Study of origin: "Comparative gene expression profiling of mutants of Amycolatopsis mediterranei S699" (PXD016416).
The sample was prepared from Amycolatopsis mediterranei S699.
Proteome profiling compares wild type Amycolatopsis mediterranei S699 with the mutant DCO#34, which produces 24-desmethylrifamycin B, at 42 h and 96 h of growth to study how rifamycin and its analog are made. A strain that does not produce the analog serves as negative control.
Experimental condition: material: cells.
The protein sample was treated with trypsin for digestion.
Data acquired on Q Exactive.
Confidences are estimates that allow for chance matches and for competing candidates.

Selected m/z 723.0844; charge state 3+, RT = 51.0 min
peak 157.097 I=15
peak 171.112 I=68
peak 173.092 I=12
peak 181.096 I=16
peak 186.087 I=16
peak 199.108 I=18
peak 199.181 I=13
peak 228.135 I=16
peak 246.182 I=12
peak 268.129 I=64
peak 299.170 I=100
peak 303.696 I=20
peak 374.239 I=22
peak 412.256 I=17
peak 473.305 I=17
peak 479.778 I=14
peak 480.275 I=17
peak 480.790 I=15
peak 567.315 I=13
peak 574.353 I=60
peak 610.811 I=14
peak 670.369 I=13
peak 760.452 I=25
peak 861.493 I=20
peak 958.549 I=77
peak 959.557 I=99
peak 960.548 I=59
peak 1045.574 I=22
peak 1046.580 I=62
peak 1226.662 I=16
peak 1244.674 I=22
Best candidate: LGQLLTALNPTSPTSVTVQVK (confident)
Formula: C96H167N25O31; Explained intensity: 58%; Cleavages seen: 11 of 20; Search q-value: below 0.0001; Species: Amycolatopsis mediterranei; Residues the ladder does not order: L1-G2, L5-T11, S15-V16, V20-K21
Identified fragments: b2 = 171.11 | internal TA = 173.09 | internal PT-H2O = 181.10 | internal GQ = 186.09 | internal PT = 199.11 | internal LN = 228.14 | y2 = 246.18 | b3 = 299.17 | y3 = 374.24 | b4 = 412.26 | y4 = 473.31 | y9^2 = 479.78 | y5 = 574.35 | y13-H2O^2 = 670.37 | y7 = 760.45 | y8 = 861.49 | y9 = 958.55 | y10 = 1045.57 | y12-NH3 = 1226.66